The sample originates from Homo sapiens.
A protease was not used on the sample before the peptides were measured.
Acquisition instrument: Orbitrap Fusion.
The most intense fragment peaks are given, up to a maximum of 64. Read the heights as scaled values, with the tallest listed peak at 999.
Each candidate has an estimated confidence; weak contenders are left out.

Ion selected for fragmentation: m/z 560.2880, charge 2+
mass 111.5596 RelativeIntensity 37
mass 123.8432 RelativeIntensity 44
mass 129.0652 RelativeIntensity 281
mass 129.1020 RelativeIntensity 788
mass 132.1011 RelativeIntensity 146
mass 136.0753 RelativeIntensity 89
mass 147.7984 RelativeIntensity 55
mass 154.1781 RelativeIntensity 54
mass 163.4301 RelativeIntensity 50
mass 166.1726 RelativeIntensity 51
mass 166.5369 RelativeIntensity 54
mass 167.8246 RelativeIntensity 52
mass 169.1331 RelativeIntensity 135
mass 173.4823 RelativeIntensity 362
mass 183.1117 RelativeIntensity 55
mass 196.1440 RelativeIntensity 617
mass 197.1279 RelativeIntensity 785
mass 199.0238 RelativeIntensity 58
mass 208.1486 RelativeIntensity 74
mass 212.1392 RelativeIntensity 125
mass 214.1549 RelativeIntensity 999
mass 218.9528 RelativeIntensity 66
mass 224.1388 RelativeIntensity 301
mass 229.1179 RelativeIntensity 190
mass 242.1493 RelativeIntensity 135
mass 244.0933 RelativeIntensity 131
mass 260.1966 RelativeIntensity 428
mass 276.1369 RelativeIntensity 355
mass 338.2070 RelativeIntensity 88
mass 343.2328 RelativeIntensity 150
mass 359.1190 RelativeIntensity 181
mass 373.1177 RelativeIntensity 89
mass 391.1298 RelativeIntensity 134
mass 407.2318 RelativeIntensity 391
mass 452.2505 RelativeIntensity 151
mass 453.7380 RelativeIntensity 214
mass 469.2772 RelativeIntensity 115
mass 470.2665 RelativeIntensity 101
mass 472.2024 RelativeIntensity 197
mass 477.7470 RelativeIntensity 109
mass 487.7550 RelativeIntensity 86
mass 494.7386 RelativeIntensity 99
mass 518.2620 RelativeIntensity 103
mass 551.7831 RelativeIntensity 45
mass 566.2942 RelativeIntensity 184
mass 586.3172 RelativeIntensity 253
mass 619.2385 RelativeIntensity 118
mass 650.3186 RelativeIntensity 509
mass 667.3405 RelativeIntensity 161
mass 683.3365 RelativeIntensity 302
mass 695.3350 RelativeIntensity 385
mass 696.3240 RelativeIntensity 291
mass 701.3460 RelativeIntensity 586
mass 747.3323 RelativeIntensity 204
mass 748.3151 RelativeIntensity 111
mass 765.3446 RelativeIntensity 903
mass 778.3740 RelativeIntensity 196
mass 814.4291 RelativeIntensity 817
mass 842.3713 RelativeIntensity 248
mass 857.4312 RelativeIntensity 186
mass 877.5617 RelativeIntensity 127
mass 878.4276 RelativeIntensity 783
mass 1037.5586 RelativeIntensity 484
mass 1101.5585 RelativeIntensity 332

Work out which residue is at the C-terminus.
Leucine or isoleucine (L/I)

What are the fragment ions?
y1 = 132.1011, y2 = 260.1966, y3 = 407.2318, y5 = 650.3186, y6 = 765.3446, y7 = 878.4276, b2 = 242.1493, b8++ = 494.7386, y3-CH4SO = 343.2328, y4-H2O = 518.2620, y5-CH4SO = 586.3172, y6-CH4SO = 701.3460, y6-H2O = 747.3323, y6-NH3 = 748.3151, y7-CH4SO = 814.4291, b2-H2O = 224.1388, b3-NH3 = 338.2070, b4-H2O = 452.2505, b5-H2O = 566.2942, b6-H2O = 695.3350, b6-NH3 = 696.3240, b7-H2O = 842.3713, a2 = 214.1549, int(LD) = 229.1179, int(NE) = 244.0933, int(M(+15.99)K) = 276.1369, int(DNE) = 359.1190, int(NEM(+15.99)-H2O) = 373.1177, int(NEM(+15.99)) = 391.1298, int(LDNE) = 472.2024

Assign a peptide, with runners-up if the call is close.
QILDNEM(+15.99)KL - confident, 99%

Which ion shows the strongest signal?
The identity of the m/z 214.1549 peak is a2: the first 2 residues (QI), charge 1+, minus CO.